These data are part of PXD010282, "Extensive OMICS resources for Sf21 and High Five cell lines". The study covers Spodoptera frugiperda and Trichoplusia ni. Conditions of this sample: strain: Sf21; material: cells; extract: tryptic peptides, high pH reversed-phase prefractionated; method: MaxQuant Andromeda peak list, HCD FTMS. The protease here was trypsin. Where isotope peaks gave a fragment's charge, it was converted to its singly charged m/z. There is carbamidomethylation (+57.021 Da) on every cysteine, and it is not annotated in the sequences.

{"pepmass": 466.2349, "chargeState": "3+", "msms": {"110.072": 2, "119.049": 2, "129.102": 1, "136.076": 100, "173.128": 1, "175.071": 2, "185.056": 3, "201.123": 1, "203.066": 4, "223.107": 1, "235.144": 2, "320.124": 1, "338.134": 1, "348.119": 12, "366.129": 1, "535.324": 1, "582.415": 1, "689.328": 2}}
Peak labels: y6 at 689.328, y1-18 at 129.102, imm. H at 110.072
Matches:
* LHEAGVTPAVCDK (confidence 60%)
Neutral mass: 1395.683 Da